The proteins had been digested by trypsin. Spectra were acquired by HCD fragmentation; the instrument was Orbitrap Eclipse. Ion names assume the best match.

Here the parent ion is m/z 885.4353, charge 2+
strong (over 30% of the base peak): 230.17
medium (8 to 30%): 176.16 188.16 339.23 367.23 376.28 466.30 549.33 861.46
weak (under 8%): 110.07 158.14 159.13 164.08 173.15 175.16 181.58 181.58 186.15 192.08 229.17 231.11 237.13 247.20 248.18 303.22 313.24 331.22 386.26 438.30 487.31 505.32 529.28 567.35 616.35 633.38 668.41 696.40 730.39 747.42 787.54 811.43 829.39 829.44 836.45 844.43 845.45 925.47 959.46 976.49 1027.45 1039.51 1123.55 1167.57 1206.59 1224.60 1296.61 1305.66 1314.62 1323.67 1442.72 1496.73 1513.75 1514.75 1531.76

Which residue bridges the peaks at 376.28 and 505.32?
The distance between the peaks is 129.04, which fits the residue mass of glutamate (E), 129.04.

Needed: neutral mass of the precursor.
That works out to 1768.856 Da: (m/z − 1.00728) × 2.

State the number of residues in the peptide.
Residue count: 10.

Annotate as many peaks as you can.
{"tag ion": 230.17, "b1": 367.23, "y1": 376.28, "a1": 339.23, "b3-H3PO4": 549.33, "b2": 466.30, "y5": 861.46, "p-H3PO4^2": 836.45, "y2": 505.32, "b5-H3PO4": 811.43, "imm(H)": 110.07, "y9-H3PO4": 1305.66, "y7": 1123.55, "y8-H3PO4": 1206.59, "y3": 633.38, "y6": 976.49, "y4": 747.42, "a2": 438.30, "y5-NH3": 844.43, "y3-NH3": 616.35, "b7-H3PO4": 1039.51, "y2-H2O": 487.31, "b6-H3PO4": 925.47, "b9-H3PO4": 1296.61, "b4-H3PO4": 696.40, "y4-NH3": 730.39, "b8-H3PO4": 1167.57, "y6-NH3": 959.46}

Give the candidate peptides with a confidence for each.
(tmt)-HVT(ph)FDNNQEK(tmt) 99%

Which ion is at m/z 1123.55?
m/z 1123.55 corresponds to y7, i.e. the last 7 residues (FDNNQEK), charge 1+.